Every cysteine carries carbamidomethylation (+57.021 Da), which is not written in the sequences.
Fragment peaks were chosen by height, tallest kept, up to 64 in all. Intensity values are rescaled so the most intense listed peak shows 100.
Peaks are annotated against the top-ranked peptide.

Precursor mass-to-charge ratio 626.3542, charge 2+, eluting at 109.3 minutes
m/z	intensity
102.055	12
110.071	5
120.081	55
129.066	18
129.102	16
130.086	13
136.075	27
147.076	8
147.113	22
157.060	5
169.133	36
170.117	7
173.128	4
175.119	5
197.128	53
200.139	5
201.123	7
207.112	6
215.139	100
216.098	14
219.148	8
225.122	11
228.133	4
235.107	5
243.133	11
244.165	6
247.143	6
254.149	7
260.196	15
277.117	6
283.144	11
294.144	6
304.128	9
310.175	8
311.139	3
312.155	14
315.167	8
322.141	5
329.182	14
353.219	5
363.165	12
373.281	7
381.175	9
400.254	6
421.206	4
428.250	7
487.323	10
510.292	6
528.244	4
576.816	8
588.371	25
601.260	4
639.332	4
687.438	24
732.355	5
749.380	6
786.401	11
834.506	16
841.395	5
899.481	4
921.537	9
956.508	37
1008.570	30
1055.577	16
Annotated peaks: {"imm. E": 102.06, "imm. F": 120.08, "y1-H2O": 129.10, "y1-NH3": 130.09, "imm. Y": 136.08, "y1": 147.11, "a2": 169.13, "b2": 197.13, "internal-PVG": 254.15, "y2": 310.18, "b4": 353.22, "y4": 510.29, "y10^2+": 576.82, "y5": 639.33, "y6": 786.40, "y7": 899.48, "y8": 956.51, "y9": 1055.58}
Peptide candidates:
#1 VPVGLFESLYK (very high)
Modifications: none
Chemical formula: C61H94N12O16
Theoretical neutral mass: 1250.6911 Da
Error: +2.2 ppm
Matched intensity: 40%
Measured neutral mass: 1250.694 Da
Order taken from the database: S8-L9
Probably mixed in: EISSFVTNIIK [z=2] - b2 243.13, y2 260.20, y3 373.28, y4 487.32, y5 588.37, y6 687.44, y7 834.51, y8 921.54, y9 1008.57

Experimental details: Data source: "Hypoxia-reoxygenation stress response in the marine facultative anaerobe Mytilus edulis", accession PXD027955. Derived from Mytilus edulis. Sample conditions: material: digestive gland mitochondria; extract: phosphoprotein enrichment; treatment: hypoxia-reoxygenation (10 min anoxia, 15 min reoxygenation). Enzyme used for proteolysis: trypsin. What were the spectra measured on? Q Exactive.